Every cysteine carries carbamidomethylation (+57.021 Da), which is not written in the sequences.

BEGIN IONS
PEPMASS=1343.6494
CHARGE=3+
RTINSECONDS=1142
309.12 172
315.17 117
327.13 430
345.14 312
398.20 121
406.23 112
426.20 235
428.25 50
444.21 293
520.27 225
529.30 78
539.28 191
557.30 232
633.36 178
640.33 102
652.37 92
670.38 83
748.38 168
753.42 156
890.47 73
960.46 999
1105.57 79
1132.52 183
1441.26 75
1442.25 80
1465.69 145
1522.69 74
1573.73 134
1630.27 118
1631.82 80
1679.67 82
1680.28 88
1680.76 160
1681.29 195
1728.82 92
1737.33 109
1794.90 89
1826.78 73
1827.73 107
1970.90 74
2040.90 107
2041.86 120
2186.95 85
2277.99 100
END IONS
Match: ESQVLLTLTNPVENLTHVTLFECEEGDPDDINSTAK (confidence 90%)
Modified residues: only the fixed ones; Elemental formula: C172H274N44O65S; Precursor error: +1.4 ppm; Matched intensity: 64%; Backbone bonds with an ion: 12 of 35; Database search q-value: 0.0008; From protein: Dynactin subunit 4 (DCTN4, Q9UJW0); Protein positions: 322-357; Species: Homo sapiens
Explained peaks: int SQV at 315.17; b3-H2O at 327.13; b3 at 345.14; y4 at 406.23; b4-H2O at 426.20; int SQVL at 428.25; b4 at 444.21; y5 at 520.27; a5 at 529.30; b5-H2O at 539.28; b5 at 557.30; y6 at 633.36; b6-H2O at 652.37; b6 at 670.38; y7 at 748.38; b7-H2O at 753.42; y9 at 960.46; y11 at 1132.52; y27++ at 1522.69; y15 at 1679.67; y30++ at 1680.28

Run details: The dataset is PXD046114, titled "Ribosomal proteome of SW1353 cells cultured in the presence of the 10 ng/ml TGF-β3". Species: Homo sapiens. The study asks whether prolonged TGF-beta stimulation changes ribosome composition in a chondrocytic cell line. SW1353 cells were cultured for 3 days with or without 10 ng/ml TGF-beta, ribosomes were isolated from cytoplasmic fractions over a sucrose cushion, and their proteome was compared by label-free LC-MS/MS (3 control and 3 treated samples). Enzyme: trypsin. Source instrument: Q Exactive HF.